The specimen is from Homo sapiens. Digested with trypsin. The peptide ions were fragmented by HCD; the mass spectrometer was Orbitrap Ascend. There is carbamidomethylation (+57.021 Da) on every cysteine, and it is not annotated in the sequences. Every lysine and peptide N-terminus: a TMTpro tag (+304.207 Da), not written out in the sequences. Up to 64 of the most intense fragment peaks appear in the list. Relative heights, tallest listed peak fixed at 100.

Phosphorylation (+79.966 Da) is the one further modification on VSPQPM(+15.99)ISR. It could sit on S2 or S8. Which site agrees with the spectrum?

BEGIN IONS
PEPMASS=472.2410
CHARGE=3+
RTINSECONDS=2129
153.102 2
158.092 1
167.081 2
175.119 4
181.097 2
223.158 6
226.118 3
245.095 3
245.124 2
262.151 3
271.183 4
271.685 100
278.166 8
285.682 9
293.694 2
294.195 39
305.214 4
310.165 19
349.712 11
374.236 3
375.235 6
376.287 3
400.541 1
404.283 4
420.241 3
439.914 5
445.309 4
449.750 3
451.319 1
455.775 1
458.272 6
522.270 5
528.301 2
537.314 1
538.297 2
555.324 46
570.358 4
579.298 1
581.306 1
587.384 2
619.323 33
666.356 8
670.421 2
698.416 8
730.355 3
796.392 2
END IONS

Modification at S2 explains y5 2+ at 310.165, y3 at 375.235 and y5 at 619.323; modification at S8 does not. The site is S2: VS(+79.97)PQPM(+15.99)ISR.

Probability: 0.99
Ions assigned: 175.119: y1, 262.151: y2, 375.235: y3, 522.270: y4, 619.323: y5, 310.165: y5 2+, 404.283: b1, 796.392: b4, 158.092: y1-NH3, 245.124: y2-NH3, 458.272: y4-CH4SO, 555.324: y5-CH4SO, 278.166: y5-CH4SO 2+, 730.355: y6-NH3, 570.358: b3-H3PO4, 698.416: b4-H3PO4, 376.287: a1, 305.214: intact tag